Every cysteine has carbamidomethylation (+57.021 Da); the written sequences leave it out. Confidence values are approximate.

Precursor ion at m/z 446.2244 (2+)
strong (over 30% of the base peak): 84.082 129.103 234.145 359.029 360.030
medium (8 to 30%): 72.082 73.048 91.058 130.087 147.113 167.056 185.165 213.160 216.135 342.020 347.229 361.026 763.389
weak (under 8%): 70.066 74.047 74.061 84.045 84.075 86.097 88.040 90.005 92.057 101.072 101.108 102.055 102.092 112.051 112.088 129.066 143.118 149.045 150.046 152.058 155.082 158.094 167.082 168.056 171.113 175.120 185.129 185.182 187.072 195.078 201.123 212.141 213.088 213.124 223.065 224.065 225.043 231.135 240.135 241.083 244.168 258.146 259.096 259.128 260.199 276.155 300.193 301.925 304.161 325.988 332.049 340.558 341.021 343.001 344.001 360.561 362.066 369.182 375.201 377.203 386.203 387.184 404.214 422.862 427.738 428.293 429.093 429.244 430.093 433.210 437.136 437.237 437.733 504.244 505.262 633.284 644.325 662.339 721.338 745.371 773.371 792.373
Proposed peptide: VASEQTEK
Match probability: 90%
Mass error: -0.3 ppm
Backbone bonds with an ion: 7 of 7
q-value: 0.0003
Source protein: Pleckstrin homology domain-containing family O member 2 (PLEKHO2, Q8TD55)
Position in protein: 418-425
Protein's organism: Homo sapiens
Neutral mass: 890.434 Da
Residues the ladder does not order: none
Explained peaks: y1 +K at 147.11; y2 +E at 276.16; y3 +T at 377.20; y4 +Q at 505.26; y6 +SE at 721.34; y7 +A at 792.37; b2 +VA at 171.11; b3 +S at 258.15; b4 +E at 387.18; y1-H2O at 129.10; y1-NH3 at 130.09; y2-NH3 at 259.13; b3-H2O at 240.14; b4-H2O at 369.18; a2 at 143.12; immonium V at 72.08; immonium T at 74.06; immonium E-H2O at 84.05; immonium K-NH3 at 84.08; immonium Q at 101.07; immonium K at 101.11; immonium E at 102.06

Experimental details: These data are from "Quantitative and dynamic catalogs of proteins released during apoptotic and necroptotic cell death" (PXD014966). Sample source (organism): Homo sapiens. The study maps proteins released by human myeloid cells undergoing TNF-induced apoptosis or necroptosis using label-free proteomics in time-course experiments. These runs are total proteomes of cells treated with vehicle, a caspase inhibitor, or TNF plus a SMAC mimetic for 1 to 7 hours. The peptides come from proteins digested with trypsin. Spectra were acquired by HCD fragmentation.